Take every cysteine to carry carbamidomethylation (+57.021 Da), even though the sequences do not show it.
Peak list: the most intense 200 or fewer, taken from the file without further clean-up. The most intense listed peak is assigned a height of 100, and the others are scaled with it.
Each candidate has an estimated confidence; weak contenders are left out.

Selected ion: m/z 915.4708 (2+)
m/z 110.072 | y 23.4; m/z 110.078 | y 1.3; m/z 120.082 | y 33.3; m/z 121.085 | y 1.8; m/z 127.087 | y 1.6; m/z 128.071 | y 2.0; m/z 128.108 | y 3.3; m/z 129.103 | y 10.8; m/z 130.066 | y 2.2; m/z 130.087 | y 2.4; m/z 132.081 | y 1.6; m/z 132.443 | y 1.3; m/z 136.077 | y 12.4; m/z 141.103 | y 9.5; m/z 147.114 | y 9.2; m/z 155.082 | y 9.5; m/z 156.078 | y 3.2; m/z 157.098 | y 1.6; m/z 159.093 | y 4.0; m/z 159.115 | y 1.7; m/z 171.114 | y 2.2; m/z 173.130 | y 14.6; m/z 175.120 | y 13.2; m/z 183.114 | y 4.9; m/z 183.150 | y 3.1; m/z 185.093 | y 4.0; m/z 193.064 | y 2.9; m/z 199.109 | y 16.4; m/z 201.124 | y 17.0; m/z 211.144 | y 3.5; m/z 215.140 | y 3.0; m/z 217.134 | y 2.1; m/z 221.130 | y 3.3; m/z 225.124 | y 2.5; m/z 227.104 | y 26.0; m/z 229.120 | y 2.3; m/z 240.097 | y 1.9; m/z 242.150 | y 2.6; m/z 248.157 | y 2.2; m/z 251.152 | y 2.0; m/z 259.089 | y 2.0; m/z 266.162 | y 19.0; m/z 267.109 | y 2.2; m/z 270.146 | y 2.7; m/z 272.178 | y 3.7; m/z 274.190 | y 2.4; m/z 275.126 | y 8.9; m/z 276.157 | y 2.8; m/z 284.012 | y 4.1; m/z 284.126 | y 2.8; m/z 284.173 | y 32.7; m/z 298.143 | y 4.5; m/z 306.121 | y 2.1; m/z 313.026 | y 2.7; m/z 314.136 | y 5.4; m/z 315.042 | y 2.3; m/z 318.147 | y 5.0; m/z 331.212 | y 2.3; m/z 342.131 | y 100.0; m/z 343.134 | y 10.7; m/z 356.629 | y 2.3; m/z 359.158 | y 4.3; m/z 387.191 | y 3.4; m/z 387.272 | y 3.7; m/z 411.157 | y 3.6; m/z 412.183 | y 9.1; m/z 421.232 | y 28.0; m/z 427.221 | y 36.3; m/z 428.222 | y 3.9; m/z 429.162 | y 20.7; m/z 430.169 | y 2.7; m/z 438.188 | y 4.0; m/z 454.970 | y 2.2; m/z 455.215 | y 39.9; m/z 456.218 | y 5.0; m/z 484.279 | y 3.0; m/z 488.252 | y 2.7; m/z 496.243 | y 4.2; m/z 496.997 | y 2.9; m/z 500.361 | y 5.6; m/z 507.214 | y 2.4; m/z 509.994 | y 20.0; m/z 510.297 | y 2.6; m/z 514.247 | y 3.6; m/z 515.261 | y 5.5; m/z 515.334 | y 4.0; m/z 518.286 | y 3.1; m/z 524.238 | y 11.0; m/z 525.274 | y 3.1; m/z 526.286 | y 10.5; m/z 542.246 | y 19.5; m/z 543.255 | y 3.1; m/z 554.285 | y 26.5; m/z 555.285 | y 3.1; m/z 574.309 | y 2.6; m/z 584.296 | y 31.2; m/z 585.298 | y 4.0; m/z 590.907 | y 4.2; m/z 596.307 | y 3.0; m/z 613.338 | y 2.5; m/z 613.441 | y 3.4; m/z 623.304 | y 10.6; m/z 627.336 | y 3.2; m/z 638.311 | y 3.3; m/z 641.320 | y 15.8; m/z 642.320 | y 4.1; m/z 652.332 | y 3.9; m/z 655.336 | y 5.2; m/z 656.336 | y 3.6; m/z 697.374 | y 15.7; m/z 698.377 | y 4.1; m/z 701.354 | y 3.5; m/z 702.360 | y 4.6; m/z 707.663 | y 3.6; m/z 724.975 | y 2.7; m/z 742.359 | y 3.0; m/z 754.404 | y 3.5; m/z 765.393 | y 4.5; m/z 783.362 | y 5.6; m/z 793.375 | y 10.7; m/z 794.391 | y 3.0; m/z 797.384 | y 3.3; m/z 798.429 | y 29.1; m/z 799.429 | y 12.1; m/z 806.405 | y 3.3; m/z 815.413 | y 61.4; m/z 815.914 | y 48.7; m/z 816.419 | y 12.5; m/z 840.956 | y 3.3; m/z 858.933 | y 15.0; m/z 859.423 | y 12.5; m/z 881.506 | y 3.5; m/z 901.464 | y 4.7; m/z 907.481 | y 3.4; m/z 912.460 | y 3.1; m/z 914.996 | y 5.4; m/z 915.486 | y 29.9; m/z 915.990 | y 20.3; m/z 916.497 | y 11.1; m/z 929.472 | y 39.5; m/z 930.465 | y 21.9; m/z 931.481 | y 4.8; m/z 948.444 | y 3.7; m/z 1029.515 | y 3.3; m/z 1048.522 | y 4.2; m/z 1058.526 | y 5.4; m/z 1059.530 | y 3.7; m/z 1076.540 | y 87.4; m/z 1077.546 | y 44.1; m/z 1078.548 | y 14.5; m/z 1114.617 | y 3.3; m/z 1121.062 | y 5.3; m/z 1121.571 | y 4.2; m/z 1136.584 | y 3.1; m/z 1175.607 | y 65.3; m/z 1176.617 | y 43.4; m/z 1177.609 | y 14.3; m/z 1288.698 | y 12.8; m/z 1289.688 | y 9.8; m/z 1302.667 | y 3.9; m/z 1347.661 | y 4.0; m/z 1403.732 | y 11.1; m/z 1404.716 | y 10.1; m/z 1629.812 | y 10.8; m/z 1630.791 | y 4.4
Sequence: ISPEDIVFMTIYHHK [0.99]
Monoisotopic mass: 1828.9182 Da; Precursor error: +4.8 ppm; Matched intensity: 70%; Protein's organism: Homo sapiens; Precursor neutral mass: 1828.927 Da
Identified fragments: 110.072 immonium H, 120.082 immonium F, 121.085 immonium F iso1, 129.103 y(1)-H2O, 130.087 y(1)-NH3, 136.077 immonium Y, 147.114 y(1), 157.098 internal SP-CO, 173.130 a(2), 183.114 b(2)-H2O, 185.093 internal SP, 199.109 internal PE-CO, 201.124 b(2), 215.140 internal TI, 227.104 internal PE, 229.120 internal DI, 266.162 y(2)-H2O, 275.126 internal HH, 284.173 y(2), 314.136 internal SPE, 342.131 internal PED, 343.134 internal PED iso1, 421.232 y(3), 427.221 b(4), 428.222 b(4) iso1, 429.162 internal SPED, 430.169 internal SPED iso1, 438.188 internal YHH, 455.215 internal PEDI, 456.218 internal PEDI iso1, 515.261 internal TIYH, 524.238 b(5)-H2O, 542.246 b(5), 543.255 b(5) iso1, 554.285 internal PEDIV, 555.285 internal PEDIV iso1, 584.296 y(4), 585.298 y(4) iso1, 627.336 a(6), 655.336 b(6), 656.336 b(6) iso1, 697.374 y(5), 698.377 y(5) iso1, 701.354 internal PEDIVF, 702.360 y(11) 2+, 754.404 b(7), 798.429 y(6), 799.429 y(6) iso1, 806.405 y(13)-H2O 2+, 815.413 y(13) 2+, 815.914 y(13) 2+ iso1, 816.419 y(13) 2+ iso2, 858.933 y(14) 2+, 901.464 b(8), 929.472 y(7), 1058.526 y(8)-H2O, 1059.530 y(8)-H2O iso1, 1076.540 y(8), 1077.546 y(8) iso1, 1078.548 y(8) iso2, 1175.607 y(9), 1176.617 y(9) iso1, 1288.698 y(10), 1403.732 y(11), 1629.812 y(13)

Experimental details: The origin of the sample is Homo sapiens. Fragmentation was done with HCD.